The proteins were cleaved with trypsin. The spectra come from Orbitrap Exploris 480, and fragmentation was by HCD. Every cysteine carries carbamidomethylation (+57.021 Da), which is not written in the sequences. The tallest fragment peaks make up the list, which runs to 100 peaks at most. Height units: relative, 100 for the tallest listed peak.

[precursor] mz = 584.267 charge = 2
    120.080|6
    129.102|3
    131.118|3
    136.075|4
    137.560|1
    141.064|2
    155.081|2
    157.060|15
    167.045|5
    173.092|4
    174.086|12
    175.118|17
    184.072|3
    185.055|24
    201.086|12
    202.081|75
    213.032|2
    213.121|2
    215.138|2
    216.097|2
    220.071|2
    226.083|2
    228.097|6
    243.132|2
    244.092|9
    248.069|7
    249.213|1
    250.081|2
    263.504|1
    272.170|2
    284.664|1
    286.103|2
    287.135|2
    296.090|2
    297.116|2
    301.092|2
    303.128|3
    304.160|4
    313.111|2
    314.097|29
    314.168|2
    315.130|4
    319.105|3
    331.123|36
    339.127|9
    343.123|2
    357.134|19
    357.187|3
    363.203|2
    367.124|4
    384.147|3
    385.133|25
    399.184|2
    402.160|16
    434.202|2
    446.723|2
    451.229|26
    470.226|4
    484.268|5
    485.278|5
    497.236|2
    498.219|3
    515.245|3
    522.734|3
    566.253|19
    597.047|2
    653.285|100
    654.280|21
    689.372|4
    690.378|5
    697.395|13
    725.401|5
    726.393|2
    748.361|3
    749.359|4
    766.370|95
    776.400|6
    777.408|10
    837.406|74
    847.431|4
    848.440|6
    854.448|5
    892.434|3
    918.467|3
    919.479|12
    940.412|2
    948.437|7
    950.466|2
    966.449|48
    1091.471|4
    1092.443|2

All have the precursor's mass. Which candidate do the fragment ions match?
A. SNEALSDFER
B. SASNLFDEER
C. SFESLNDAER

A (SNEALSDFER). Counting the matched b and y ions gives 12 for A, 2 for B and 2 for C.

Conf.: 0.99
Assigned peaks:
175.118  y1
304.160  y2
451.229  y3
566.253  y4
653.285  y5
766.370  y6
837.406  y7
966.449  y8
202.081  b2
331.123  b3
402.160  b4
515.245  b5
287.135  y2-NH3
434.202  y3-NH3
748.361  y6-H2O
948.437  y8-H2O
184.072  b2-H2O
185.055  b2-NH3
313.111  b3-H2O
314.097  b3-NH3
384.147  b4-H2O
385.133  b4-NH3
497.236  b5-H2O
498.219  b5-NH3
174.086  a2
303.128  a3
173.092  int(EA-CO)
201.086  int(EA)
216.097  int(NE-CO)
226.083  int(NE-H2O)
244.092  int(NE)
297.116  int(NEA-H2O)
314.168  int(EAL)
315.130  int(NEA)
120.080  F immonium